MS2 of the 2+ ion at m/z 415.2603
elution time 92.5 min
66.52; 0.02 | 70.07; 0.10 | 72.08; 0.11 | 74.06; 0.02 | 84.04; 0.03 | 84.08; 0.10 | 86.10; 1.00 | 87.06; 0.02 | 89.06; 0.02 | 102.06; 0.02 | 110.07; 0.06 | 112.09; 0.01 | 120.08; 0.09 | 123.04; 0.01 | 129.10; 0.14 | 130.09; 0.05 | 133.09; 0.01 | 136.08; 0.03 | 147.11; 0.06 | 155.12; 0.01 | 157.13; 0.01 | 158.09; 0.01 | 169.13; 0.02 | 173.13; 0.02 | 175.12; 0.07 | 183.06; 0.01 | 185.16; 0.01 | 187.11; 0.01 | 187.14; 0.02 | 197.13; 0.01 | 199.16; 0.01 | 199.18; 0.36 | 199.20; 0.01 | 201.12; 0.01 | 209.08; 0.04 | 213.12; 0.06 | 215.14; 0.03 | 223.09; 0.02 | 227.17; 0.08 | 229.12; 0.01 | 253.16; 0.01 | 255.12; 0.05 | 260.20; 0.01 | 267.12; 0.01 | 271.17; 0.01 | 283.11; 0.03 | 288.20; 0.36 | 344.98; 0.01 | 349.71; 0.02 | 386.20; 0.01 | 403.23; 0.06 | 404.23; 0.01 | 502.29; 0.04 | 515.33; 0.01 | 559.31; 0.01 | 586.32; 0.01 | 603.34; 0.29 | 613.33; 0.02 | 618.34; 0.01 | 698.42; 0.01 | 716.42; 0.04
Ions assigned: 175.12: y(1) +R | 288.20: y(2) +L | 403.23: y(3) +D | 502.29: y(4) +V | 603.34: y(5) +T | 716.42: y(6) +L | 227.17: b(2) +LL | 158.09: y(1)-NH3 | 271.17: y(2)-NH3 | 386.20: y(3)-NH3 | 586.32: y(5)-NH3 | 698.42: y(6)-H2O | 349.71: y(6)-H2O++ | 199.18: a(2) | 173.13: int(TV-CO) | 187.14: int(LT-CO) | 197.13: int(LT-H2O) | 201.12: int(TV) | 215.14: int(LT) | 229.12: int(DL) | 72.08: imm V | 74.06: imm T | 86.10: imm L/I | 112.09: imm R-NH3
Peptide: LLTVDLR (prob. 99%)
Calculated mass: 828.5069 Da | Explained intensity: 69% | Cleavages seen: 6 of 6 | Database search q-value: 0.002 | Source protein: Guanine nucleotide-binding protein subunit beta 1 (GPB1, Q08886) | Protein positions: 198-204 | Species: Saccharomyces cerevisiae

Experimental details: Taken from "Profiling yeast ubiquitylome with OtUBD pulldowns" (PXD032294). Species of origin: Saccharomyces cerevisiae. Experimental condition: material: whole cell lysate, affinity pulldown eluate; medium: YPD; time: mid-exponential phase. Digestion of the proteins employed trypsin. Spectrometer: Q Exactive.